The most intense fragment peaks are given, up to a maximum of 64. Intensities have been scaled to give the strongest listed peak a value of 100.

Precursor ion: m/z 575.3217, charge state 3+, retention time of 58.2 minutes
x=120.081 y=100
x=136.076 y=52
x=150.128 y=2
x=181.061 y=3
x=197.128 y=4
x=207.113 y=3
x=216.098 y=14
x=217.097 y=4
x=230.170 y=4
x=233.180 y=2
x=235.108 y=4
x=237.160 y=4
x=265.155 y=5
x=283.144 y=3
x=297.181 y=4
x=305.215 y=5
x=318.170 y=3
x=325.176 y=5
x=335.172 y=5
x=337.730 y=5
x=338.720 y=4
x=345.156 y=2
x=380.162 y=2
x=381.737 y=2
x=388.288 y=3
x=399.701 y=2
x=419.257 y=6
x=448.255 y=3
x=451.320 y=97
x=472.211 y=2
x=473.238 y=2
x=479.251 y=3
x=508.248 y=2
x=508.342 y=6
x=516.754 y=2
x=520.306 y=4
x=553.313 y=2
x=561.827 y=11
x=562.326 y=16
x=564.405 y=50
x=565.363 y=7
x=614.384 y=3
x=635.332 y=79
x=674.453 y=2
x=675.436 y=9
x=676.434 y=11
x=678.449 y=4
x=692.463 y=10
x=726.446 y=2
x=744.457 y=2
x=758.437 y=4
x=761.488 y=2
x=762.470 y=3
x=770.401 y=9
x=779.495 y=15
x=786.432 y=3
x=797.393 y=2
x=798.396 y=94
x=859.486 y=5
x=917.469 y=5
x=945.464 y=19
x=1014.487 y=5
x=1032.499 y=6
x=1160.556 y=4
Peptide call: [TMTpro]-NTDYFSQLK[TMTpro] [99%]
Modified residues: a TMTpro tag on the N-terminus and a TMTpro tag on K9
Error: -0.3 ppm
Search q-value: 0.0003
Peaks accounted for: 120.081 F immonium, 136.076 Y immonium, 207.113 internal FS-CO, 216.098 internal SQ, 217.097 internal FS-H2O, 235.108 internal FS, 305.215 intact tag, 381.737 y4-NH3²⁺, 419.257 b1, 451.320 y1, 520.306 b2, 564.405 y2, 635.332 b3, 674.453 y3-H2O, 675.436 y3-NH3, 692.463 y3, 761.488 y4-H2O, 762.470 y4-NH3, 770.401 a4, 779.495 y4, 798.396 b4, 917.469 a5, 945.464 b5, 1014.487 b6-H2O, 1032.499 b6, 1160.556 b7

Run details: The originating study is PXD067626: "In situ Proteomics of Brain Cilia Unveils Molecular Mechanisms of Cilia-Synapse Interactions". The material is from Mus musculus. Peptides were generated by digestion with trypsin. Fragmented using HCD.